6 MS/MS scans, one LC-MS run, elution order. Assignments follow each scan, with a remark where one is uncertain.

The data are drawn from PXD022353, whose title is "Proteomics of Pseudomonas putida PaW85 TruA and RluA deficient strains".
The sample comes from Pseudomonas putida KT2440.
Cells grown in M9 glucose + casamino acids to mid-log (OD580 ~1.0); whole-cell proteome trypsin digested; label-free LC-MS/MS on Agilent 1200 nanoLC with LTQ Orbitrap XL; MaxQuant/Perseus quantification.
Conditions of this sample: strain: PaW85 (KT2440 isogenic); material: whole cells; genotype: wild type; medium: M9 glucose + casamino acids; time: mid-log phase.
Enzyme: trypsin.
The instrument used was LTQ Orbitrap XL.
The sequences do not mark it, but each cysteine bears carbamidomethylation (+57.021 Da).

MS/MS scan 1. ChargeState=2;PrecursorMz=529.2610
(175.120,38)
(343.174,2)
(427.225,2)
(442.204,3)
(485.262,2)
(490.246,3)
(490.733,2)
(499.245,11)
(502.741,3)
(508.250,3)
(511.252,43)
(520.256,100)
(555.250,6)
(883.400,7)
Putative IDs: unidentified
Neutral mass: 1056.507 Da

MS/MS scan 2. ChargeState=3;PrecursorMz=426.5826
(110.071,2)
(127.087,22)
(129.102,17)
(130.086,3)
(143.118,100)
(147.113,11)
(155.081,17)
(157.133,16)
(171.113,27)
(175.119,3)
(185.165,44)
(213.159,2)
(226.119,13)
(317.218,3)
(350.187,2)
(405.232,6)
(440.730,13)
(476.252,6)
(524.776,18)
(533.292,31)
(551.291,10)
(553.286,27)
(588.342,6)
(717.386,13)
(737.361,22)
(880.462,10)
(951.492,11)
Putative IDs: {"LVAANHNQLGLK": "85%", "none of these": "15%"}
Neutral mass: 1276.726 Da
Fragment ions:
(110.071,2) (H immonium)
(127.087,22) (unassigned)
(129.102,17) (y1-H2O)
(130.086,3) (y1-NH3)
(143.118,100) (unassigned)
(147.113,11) (y1)
(155.081,17) (unassigned)
(157.133,16) (unassigned)
(171.113,27) (unassigned)
(175.119,3) (unassigned)
(185.165,44) (a2)
(213.159,2) (b2)
(226.119,13) (unassigned)
(317.218,3) (y3)
(350.187,2) (unassigned)
(405.232,6) (y7 2+)
(440.730,13) (unassigned)
(476.252,6) (unassigned)
(524.776,18) (y10-NH3 2+)
(533.292,31) (y10 2+)
(551.291,10) (unassigned)
(553.286,27) (unassigned)
(588.342,6) (unassigned)
(717.386,13) (unassigned)
(737.361,22) (unassigned)
(880.462,10) (unassigned)
(951.492,11) (unassigned)

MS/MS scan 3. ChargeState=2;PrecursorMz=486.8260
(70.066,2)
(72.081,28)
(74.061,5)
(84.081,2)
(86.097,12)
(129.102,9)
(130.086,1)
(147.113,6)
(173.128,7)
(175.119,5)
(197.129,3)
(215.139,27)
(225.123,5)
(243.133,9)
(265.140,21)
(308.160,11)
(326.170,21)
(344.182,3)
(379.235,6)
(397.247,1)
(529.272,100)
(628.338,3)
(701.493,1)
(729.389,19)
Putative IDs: {"LTGLKLLSK": "70%", "none of these": "30%"}
Neutral mass: 971.637 Da
Fragment ions:
(70.066,2) (unassigned)
(72.081,28) (unassigned)
(74.061,5) (T immonium)
(84.081,2) (K-NH3 immonium)
(86.097,12) (L/I immonium)
(129.102,9) (y1-H2O)
(130.086,1) (y1-NH3)
(147.113,6) (y1)
(173.128,7) (unassigned)
(175.119,5) (unassigned)
(197.129,3) (b2-H2O)
(215.139,27) (b2)
(225.123,5) (unassigned)
(243.133,9) (unassigned)
(265.140,21) (unassigned)
(308.160,11) (unassigned)
(326.170,21) (unassigned)
(344.182,3) (unassigned)
(379.235,6) (unassigned)
(397.247,1) (unassigned)
(529.272,100) (unassigned)
(628.338,3) (unassigned)
(701.493,1) (y6)
(729.389,19) (unassigned)

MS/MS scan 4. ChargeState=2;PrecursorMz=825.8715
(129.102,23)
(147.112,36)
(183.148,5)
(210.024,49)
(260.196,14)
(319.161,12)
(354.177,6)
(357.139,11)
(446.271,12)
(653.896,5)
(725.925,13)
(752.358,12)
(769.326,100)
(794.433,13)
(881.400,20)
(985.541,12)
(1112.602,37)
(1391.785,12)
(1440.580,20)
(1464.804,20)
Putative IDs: {"LPGSDNWETFNAGDK": "90%"}
Neutral mass: 1649.728 Da
Fragment ions:
(129.102,23) (y1-H2O)
(147.112,36) (y1)
(183.148,5) (a2)
(210.024,49) (unassigned)
(260.196,14) (unassigned)
(319.161,12) (y3)
(354.177,6) (unassigned)
(357.139,11) (int. PGSD)
(446.271,12) (unassigned)
(653.896,5) (unassigned)
(725.925,13) (unassigned)
(752.358,12) (y7)
(769.326,100) (y14 2+)
(794.433,13) (unassigned)
(881.400,20) (y8)
(985.541,12) (unassigned)
(1112.602,37) (unassigned)
(1391.785,12) (unassigned)
(1440.580,20) (unassigned)
(1464.804,20) (unassigned)

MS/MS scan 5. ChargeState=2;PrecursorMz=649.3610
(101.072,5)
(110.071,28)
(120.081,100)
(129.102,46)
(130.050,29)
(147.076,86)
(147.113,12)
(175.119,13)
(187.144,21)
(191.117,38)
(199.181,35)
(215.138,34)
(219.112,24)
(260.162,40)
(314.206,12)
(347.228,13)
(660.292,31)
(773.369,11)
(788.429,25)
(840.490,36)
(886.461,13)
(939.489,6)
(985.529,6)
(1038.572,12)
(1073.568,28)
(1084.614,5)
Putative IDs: {"KYTAYQLAVLQ": "85%", "none of these": "15%"}
Neutral mass: 1296.707 Da
Fragment ions:
(101.072,5) (Q immonium)
(110.071,28) (unassigned)
(120.081,100) (unassigned)
(129.102,46) (unassigned)
(130.050,29) (y1-NH3)
(147.076,86) (y1)
(147.113,12) (unassigned)
(175.119,13) (unassigned)
(187.144,21) (unassigned)
(191.117,38) (unassigned)
(199.181,35) (unassigned)
(215.138,34) (unassigned)
(219.112,24) (unassigned)
(260.162,40) (y2)
(314.206,12) (unassigned)
(347.228,13) (unassigned)
(660.292,31) (unassigned)
(773.369,11) (unassigned)
(788.429,25) (unassigned)
(840.490,36) (unassigned)
(886.461,13) (unassigned)
(939.489,6) (b8)
(985.529,6) (unassigned)
(1038.572,12) (b9)
(1073.568,28) (unassigned)
(1084.614,5) (unassigned)

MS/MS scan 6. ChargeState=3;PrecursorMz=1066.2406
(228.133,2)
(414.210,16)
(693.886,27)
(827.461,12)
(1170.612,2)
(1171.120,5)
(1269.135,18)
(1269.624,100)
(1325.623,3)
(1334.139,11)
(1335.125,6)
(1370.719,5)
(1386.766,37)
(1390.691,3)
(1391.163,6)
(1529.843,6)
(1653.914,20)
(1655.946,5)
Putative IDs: none found
Neutral mass: 3195.700 Da